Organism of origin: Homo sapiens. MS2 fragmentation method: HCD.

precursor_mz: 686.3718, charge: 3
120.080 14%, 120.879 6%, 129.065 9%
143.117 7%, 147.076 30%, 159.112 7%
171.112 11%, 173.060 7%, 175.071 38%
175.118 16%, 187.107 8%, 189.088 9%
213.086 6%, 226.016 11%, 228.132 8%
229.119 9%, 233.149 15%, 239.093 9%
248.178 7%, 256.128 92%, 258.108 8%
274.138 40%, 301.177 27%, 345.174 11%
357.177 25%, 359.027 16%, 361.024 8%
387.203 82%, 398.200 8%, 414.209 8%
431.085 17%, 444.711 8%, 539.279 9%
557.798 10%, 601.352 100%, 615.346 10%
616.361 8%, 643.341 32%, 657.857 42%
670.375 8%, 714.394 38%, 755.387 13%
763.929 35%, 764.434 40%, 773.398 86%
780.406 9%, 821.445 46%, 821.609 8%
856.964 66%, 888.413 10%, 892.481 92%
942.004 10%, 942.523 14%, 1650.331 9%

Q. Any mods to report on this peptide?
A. Yes: deamidation on N13.

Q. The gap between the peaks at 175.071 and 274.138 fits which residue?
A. That is a gap of 99.067, so it matches valine (V) (residue mass 99.068).

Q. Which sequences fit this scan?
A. {"SSVAADVISLLLN[Deamidated]GDGGVGRR": "high, 99%"}

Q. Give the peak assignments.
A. y1 at 175.118 | y6 at 601.352 | y6++ at 301.177 | y8 at 773.398 | y8++ at 387.203 | y9 at 888.413 | y9++ at 444.711 | y11++ at 557.798 | y13++ at 657.857 | y14++ at 714.394 | y15++ at 763.929 | y16++ at 821.445 | y17++ at 856.964 | y18++ at 892.481 | b2 at 175.071 | b3 at 274.138 | b4 at 345.174 | b20++ at 942.004 | y8-H2O at 755.387 | b3-H2O at 256.128 | b5-H2O at 398.200 | a2 at 147.076 | internal-VA-CO at 143.117 | internal-SV-CO at 159.112 | internal-VA at 171.112 | internal-SV at 187.107 | internal-LN[Deamidated] at 229.119 | internal-AAD at 258.108 | internal-VAAD at 357.177 | y15++ M+1 at 764.434

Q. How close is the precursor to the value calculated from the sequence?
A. The mass error is +1.1 ppm, as the calculated m/z is 686.3710.

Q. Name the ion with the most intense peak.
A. m/z 601.352 is identified as y6, representing the last 6 residues (GGVGRR), charge 1+.

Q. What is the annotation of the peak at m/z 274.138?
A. m/z 274.138 represents b3, namely the first 3 residues (SSV), charge 1+.

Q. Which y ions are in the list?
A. y1, y6, y8, y9, y11, y13, y14, y15, y16, y17 and y18.